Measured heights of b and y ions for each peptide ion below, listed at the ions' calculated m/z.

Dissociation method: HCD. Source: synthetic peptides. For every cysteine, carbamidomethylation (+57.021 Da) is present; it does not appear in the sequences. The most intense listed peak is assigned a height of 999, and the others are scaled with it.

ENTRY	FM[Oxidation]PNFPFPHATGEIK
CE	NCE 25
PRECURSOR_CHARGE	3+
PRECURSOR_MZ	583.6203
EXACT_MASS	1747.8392
MZ,Height,annotation
147.113,13,y1
260.197,40,y2
295.111,137,b2
378.206,2,y7²⁺
426.732,28,y8²⁺
446.261,2,y4
500.267,3,y9²⁺
547.309,8,y5
548.793,35,y10²⁺
618.346,13,y6
622.327,64,y11²⁺
653.275,13,b5
679.349,20,y12²⁺
727.875,999,y13²⁺
745.332,8,b13²⁺
750.328,2,b6
755.405,9,y7
801.393,6,y14²⁺
801.874,3,b14²⁺
852.457,56,y8
897.396,2,b7
999.526,8,y9
1096.579,120,y10
1243.647,21,y11

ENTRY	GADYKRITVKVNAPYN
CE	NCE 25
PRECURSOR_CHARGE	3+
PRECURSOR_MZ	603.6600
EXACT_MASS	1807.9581
MZ,Height,annotation
129.066,64,b2
133.061,451,y1
244.093,73,b3
296.124,80,y2
346.180,21,b6²⁺
393.177,335,y3
402.722,19,b7²⁺
407.156,18,b4
453.246,40,b8²⁺
464.214,46,y4
502.780,27,b9²⁺
503.272,24,y9²⁺
566.827,52,b10²⁺
616.362,76,b11²⁺
637.864,35,y11²⁺
673.383,141,b12²⁺
677.325,15,y6
701.912,59,y12²⁺
708.902,999,b13²⁺
757.428,128,b14²⁺
783.444,69,y13²⁺
804.436,16,b7
805.420,15,y7
838.960,656,b15²⁺
840.957,104,y14²⁺
1004.552,28,b9
1005.536,17,y9

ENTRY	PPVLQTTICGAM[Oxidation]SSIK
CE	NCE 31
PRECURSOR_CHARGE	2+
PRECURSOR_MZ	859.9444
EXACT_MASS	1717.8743
MZ,Height,annotation
147.113,763,y1
195.113,204,b2
260.197,348,y2
294.181,989,b3
347.229,335,y3
407.265,915,b4
434.261,514,y4
535.324,718,b5
581.296,242,y5
636.372,354,b6
709.355,271,y7
713.357,76,y13²⁺
737.419,487,b7
811.418,999,y15²⁺
869.386,709,y8
1010.534,315,b9
1067.555,279,b10
1083.517,551,y10
1138.593,673,b11
1184.565,860,y11
1285.628,74,b12
1312.624,528,y12
1425.708,527,y13
1524.776,99,y14
1572.776,98,b15
1621.829,82,y15

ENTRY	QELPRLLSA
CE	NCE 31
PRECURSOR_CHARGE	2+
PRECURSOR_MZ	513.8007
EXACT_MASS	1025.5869
MZ,Height,annotation
177.087,361,y2
258.108,181,b2
559.356,95,y5
656.409,999,y6
769.493,423,y7
898.536,134,y8

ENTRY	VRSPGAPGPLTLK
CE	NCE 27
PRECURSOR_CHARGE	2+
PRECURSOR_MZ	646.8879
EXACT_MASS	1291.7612
MZ,Height,annotation
147.113,664,y1
256.177,271,b2
260.197,541,y2
343.209,156,b3
361.245,415,y3
410.227,88,b9²⁺
466.769,160,b10²⁺
517.293,525,b11²⁺
519.303,133,y11²⁺
568.320,999,b6
571.381,181,y5
722.394,335,b8
725.456,670,y7
932.531,472,b10
950.567,283,y10
1033.579,562,b11
1037.599,321,y11
1146.663,648,b12

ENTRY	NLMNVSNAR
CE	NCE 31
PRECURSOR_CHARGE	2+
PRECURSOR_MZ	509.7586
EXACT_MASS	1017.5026
MZ,Height,annotation
175.119,264,y1
228.134,324,b2
359.175,129,b3
447.231,320,y4
452.737,132,y8²⁺
546.299,205,y5
572.286,34,b5
660.342,742,y6
791.383,999,y7

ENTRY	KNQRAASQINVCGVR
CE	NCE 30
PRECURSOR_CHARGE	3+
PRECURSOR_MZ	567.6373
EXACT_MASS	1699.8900
MZ,Height,annotation
175.119,195,y1
274.187,25,y2
295.658,20,y5²⁺
331.209,120,y3
335.193,67,b6²⁺
352.679,31,y6²⁺
378.709,73,b7²⁺
409.221,20,y7²⁺
442.738,484,b8²⁺
491.239,487,y4
499.281,294,b9²⁺
552.285,62,y10²⁺
556.302,543,b10²⁺
590.308,372,y5
605.836,105,b11²⁺
665.854,36,y12²⁺
669.379,72,b6
685.852,23,b12²⁺
704.351,828,y6
714.362,47,b13²⁺
729.883,194,y13²⁺
786.905,999,y14²⁺
817.435,289,y7
884.470,212,b8
997.554,33,b9
1032.526,39,y9
1111.597,27,b10

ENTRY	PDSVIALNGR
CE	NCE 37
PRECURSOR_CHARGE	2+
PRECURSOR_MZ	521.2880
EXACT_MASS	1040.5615
MZ,Height,annotation
175.119,193,y1
213.087,494,b2
232.140,58,y2
300.119,581,b3
346.183,87,y3
399.187,138,b4
459.267,195,y4
530.305,770,y5
643.389,999,y6
742.457,229,y7
829.489,713,y8
944.516,623,y9

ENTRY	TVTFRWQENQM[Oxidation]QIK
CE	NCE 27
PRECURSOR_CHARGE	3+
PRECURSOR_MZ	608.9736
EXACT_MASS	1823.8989
MZ,Height,annotation
147.113,36,y1
201.123,162,b2
260.197,16,y2
302.171,14,b3
303.174,3,b5²⁺
535.291,13,y4
663.349,7,y5
688.841,19,y10²⁺
762.375,90,y11²⁺
777.392,21,y6
812.899,999,y12²⁺
862.433,27,y13²⁺
906.435,27,y7
919.478,6,b7
1034.494,4,y8
1048.521,5,b8

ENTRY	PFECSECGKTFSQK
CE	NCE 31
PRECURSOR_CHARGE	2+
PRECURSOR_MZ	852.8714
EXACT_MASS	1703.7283
MZ,Height,annotation
147.113,226,y1
245.128,859,b2
275.171,186,y2
362.203,532,y3
374.171,917,b3
509.272,336,y4
534.202,348,b4
598.739,57,b10²⁺
610.320,428,y5
621.234,145,b5
666.290,346,y11²⁺
672.273,61,b11²⁺
730.811,778,y12²⁺
738.414,95,y6
750.276,164,b6
779.819,146,b13²⁺
795.436,299,y7
804.345,999,y13²⁺
910.307,109,b7
955.467,545,y8
967.328,68,b8
1084.509,270,y9
1095.423,226,b9
1171.541,548,y10
1196.471,132,b10
1331.572,704,y11
1343.539,192,b11
1430.572,127,b12
1460.615,562,y12
1607.683,105,y13

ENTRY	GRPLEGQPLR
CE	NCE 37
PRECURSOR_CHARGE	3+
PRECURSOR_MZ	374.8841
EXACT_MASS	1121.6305
MZ,Height,annotation
175.119,646,y1
193.132,119,y3²⁺
214.130,288,b2
277.158,26,b5²⁺
288.203,234,y2
305.669,13,b6²⁺
311.183,67,b3
385.256,999,y3
424.267,309,b4
513.314,20,y4
553.309,360,b5
570.336,104,y5
610.331,136,b6
699.378,11,y6
738.389,11,b7